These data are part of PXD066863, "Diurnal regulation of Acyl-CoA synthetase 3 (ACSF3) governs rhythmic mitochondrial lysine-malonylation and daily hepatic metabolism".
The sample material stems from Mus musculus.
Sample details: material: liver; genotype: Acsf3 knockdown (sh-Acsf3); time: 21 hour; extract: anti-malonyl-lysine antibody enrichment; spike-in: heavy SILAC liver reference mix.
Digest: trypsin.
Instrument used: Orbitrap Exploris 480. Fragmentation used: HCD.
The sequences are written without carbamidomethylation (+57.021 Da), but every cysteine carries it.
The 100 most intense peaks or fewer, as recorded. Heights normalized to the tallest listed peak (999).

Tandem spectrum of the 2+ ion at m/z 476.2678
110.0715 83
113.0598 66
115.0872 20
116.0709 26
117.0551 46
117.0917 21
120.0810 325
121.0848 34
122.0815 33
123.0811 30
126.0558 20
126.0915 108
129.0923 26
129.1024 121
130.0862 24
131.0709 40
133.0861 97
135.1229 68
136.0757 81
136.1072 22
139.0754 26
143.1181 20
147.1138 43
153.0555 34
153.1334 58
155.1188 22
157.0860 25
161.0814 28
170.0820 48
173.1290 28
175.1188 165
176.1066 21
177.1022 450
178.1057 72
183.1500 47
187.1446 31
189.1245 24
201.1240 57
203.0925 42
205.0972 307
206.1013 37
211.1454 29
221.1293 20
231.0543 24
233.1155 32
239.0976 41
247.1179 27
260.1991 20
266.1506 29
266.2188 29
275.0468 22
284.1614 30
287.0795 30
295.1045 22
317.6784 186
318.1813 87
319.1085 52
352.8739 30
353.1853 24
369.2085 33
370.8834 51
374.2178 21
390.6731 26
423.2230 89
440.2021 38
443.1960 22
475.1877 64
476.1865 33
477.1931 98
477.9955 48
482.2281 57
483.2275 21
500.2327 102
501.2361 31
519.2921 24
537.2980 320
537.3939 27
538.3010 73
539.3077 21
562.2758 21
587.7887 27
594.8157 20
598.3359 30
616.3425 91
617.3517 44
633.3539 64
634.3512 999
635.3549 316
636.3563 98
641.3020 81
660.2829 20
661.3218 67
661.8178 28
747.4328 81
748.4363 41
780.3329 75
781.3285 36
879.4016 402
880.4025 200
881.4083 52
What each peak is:
imm(F): 120.0810
imm(F) M+1: 121.0848
y1-H2O: 135.1229
y1-NH3: 136.1072
y1: 153.1334
a2: 177.1022
a2 M+1: 178.1057
internal LP-CO: 183.1500
b2: 205.0972
b2 M+1: 206.1013
internal LP: 211.1454
internal PPA: 266.1506
y6²⁺: 317.6784
y6²⁺ M+1: 318.1813
y3: 369.2085
y7²⁺: 374.2178
y4-NH3: 423.2230
internal PPASE: 482.2281
internal PPASE M+1: 483.2275
y5-H2O: 519.2921
y5: 537.2980
y5 M+1: 538.3010
y5 M+2: 539.3077
y6-H2O: 616.3425
y6-H2O M+1: 617.3517
y6: 634.3512
y6 M+1: 635.3549
y6 M+2: 636.3563
y7: 747.4328
y7 M+1: 748.4363
Sequence: GFLPPASEK[+6.0201]
ID confidence: 95%
Modifications: a heavy SILAC label on K9 | Elemental formula: C38[13C]6H68N10O13 | Mass error: +4.4 ppm | Matched intensity: 54% | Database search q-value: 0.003